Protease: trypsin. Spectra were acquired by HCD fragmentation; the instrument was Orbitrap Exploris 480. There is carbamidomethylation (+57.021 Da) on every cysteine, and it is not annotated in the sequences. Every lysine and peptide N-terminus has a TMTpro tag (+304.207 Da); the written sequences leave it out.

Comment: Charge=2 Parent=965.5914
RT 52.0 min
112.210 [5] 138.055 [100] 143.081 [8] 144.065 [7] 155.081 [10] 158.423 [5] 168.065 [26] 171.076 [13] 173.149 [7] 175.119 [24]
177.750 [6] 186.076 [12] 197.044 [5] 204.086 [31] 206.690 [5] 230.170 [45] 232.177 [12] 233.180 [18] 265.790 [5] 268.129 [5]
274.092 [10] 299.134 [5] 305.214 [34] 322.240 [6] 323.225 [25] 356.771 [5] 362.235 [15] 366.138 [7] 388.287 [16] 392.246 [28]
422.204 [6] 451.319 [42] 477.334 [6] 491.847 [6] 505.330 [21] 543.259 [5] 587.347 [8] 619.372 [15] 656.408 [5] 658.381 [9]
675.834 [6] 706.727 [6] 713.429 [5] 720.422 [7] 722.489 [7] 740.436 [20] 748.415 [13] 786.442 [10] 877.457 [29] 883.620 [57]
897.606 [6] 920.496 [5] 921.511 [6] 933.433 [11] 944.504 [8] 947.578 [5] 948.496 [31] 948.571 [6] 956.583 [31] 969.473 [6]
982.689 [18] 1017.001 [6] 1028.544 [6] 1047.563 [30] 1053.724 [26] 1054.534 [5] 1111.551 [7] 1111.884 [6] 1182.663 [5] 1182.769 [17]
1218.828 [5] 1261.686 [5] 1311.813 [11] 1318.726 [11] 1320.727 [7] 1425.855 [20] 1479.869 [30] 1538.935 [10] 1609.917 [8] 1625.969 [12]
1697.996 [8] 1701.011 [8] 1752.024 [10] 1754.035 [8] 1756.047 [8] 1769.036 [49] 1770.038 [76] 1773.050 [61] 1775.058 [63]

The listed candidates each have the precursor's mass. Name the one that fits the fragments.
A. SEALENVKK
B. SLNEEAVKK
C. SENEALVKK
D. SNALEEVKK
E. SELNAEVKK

Answer: B

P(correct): 0.99
Fragment ions: 451.319 is y1; 883.620 is y2; 982.689 is y3; 1053.724 is y4; 1182.769 is y5; 1311.813 is y6; 656.408 is y6(2+); 1425.855 is y7; 713.429 is y7(2+); 1538.935 is y8; 392.246 is b1; 505.330 is b2; 619.372 is b3; 748.415 is b4; 877.457 is b5; 948.496 is b6; 1047.563 is b7; 1479.869 is b8; 740.436 is b8(2+); 477.334 is a2; 720.422 is a4; 920.496 is a6; 956.583 is precursor-H2O(2+); 305.214 is tag ion